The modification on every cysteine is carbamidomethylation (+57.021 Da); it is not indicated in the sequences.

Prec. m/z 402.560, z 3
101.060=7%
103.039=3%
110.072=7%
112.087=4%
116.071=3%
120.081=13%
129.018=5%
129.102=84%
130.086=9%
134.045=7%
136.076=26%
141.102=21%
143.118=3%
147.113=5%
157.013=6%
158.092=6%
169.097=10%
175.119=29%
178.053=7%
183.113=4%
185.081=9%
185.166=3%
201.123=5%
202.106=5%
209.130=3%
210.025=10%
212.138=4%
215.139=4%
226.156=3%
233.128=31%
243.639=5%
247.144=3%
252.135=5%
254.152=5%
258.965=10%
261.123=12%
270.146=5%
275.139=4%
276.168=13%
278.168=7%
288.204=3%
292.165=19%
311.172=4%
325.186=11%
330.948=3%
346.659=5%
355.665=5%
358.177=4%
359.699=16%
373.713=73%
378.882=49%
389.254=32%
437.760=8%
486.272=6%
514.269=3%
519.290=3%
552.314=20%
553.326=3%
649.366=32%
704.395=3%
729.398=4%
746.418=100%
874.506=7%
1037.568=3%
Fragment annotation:
175.119  y(1)
276.168  y(2)
389.254  y(3)
552.314  y(4)
649.366  y(5)
325.186  y(5) 2+
746.418  y(6)
373.713  y(6) 2+
874.506  y(7)
437.760  y(7) 2+
1037.568  y(8)
519.290  y(8) 2+
378.882  y(9) 3+
169.097  b(2)
158.092  y(1)-NH3
729.398  y(6)-NH3
141.102  a(2)
215.139  int(LT)
226.156  int(KP)
233.128  int(PY-CO)
261.123  int(PY)
292.165  int(YK)
358.177  int(PPY)
486.272  int(PYKP)
112.087  Imm-R-NH3
136.076  Imm-Y
Rank 1: APYKPPYLTR (99%)
Formula: C58H88N14O14
Intensity explained: 64%
Bonds covered: 9 of 9
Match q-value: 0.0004
From protein: MKIAA1400 protein (Pcdh10, Q80TE2)
Location: 1085-1094
Species: Mus musculus
Measured neutral mass: 1204.658 Da

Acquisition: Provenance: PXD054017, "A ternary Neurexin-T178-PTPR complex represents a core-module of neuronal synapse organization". Organisms in this study: Mus musculus and Rattus norvegicus. The sample was digested using trypsin.